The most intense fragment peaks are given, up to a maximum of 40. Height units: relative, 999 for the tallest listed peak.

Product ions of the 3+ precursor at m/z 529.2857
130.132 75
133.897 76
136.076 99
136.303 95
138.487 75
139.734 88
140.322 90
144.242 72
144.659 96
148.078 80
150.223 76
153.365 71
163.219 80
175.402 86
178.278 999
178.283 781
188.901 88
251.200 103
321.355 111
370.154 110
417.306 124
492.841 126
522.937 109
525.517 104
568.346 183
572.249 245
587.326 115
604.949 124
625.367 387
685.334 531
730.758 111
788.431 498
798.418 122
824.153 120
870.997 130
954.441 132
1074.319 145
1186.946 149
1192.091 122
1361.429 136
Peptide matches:
1) HLSSM(ox)ILYGPPGIGK (90%)
PTMs: oxidation on M5
Molecular formula: C72H116N18O20S
Monoisotopic mass: 1584.8334 Da
Mass error: +1.2 ppm
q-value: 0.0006
From protein: Replication-associated recombination protein A (rarA, O34528)
Species: Bacillus subtilis
Precursor neutral mass: 1584.835 Da
Annotation: 568.346 y(6), 625.367 y(7), 788.431 y(8), 572.249 b(5), 685.334 b(6), 798.418 b(7), 136.076 Imm-Y

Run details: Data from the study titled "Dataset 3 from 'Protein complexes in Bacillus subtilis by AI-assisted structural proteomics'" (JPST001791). Organism of origin: Bacillus subtilis subsp. subtilis str. 168. Cells crosslinked in suspension with DSSO, lysed; soluble proteome fractionated by protein SEC into pools; tryptic digestion; crosslinked peptides enriched by SCX and separated by peptide SEC; Orbitrap Fusion Lumos or Q Exactive HF LC-MS/MS. Experimental condition: strain: 168; material: cells, soluble proteome; treatment: in-cell crosslinking with DSSO; extract: crosslinked peptides enriched by cation exchange and size exclusion chromatography. Digestion enzyme: trypsin. Instrument used: Orbitrap Fusion Lumos.